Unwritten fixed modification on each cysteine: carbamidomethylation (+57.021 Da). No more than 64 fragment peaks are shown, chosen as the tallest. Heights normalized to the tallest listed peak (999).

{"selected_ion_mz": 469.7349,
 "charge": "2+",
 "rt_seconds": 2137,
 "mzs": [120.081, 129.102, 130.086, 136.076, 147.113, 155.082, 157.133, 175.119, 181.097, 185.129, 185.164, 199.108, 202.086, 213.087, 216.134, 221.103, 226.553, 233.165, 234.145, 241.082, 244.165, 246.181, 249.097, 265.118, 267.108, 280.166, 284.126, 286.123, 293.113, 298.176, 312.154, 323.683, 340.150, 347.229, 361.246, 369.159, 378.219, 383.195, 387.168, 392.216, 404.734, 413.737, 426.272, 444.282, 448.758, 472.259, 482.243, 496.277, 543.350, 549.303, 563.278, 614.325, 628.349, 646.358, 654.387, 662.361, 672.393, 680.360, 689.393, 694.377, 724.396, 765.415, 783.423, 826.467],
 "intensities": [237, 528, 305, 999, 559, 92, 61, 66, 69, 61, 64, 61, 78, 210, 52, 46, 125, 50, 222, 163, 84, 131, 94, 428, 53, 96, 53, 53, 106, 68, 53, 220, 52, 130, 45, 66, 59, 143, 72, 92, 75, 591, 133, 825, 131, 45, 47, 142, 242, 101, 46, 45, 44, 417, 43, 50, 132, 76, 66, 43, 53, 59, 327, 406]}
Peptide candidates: {"YEPGMTLK": "95%"}
Modified residues: none
Chemical formula: C42H67N9O13S
Theoretical neutral mass: 937.4579 Da
Precursor mass error: -2.8 ppm
Intensity explained: 38%
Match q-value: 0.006
Protein match: Periplasmic protein involved in polysaccharide export (Ferpe_0100, H9U9R9)
Organism: Fervidobacterium pennivorans
Neutral mass: 937.455 Da
Fragment assignments: {"129.102": "y1-H2O", "130.086": "y1-NH3", "136.076": "imm Y", "147.113": "y1", "265.118": "a2", "284.126": "internal EPG", "286.123": "internal PGM", "293.113": "b2", "323.683": "y6^2", "361.246": "y3", "387.168": "internal PGMT", "549.303": "y5", "628.349": "y6-H2O", "646.358": "y6"}

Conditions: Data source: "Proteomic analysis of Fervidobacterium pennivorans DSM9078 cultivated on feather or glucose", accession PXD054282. Sample from Fervidobacterium pennivorans DSM 9078. The sample: strain: DSM 9078; genome: CP003260. Peptides were generated by digestion with trypsin. Measurements were performed with Orbitrap Exploris 480 as the instrument.